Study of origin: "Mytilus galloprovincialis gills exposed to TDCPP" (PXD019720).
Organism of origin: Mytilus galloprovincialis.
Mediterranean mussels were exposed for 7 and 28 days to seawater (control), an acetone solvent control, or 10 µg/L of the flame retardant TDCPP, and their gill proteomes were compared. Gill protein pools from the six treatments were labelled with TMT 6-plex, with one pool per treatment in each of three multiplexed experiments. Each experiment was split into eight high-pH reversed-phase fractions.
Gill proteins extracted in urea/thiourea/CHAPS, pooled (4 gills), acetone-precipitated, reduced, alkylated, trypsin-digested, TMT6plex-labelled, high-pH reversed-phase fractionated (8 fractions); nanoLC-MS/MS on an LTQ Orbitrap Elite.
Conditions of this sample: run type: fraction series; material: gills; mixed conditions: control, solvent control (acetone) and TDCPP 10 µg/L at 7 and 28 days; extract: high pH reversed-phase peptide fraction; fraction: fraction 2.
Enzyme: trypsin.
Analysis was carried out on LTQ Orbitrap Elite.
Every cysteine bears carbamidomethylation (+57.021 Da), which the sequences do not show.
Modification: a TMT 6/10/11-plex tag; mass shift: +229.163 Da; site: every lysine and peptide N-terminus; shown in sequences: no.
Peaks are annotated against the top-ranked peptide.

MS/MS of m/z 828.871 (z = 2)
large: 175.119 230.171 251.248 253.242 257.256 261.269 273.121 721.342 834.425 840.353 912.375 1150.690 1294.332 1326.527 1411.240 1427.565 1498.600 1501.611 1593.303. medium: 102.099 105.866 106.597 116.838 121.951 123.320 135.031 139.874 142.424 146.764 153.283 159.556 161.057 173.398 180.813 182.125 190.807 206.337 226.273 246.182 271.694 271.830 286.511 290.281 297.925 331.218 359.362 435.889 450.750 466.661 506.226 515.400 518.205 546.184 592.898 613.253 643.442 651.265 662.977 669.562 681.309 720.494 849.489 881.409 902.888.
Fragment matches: 175.119 y1, 230.171 intact tag, 273.121 y2-17, 331.218 b1, 721.342 b4, 834.425 b5, 1326.527 y10
Hits:
* TETCLCNCVDR [90%]
PTMs: only the fixed ones
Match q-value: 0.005
Protein match: Mitochondrial import inner membrane translocase subunit (MGAL_10B077171, A0A8B6G0I9)
Position in protein: 75-85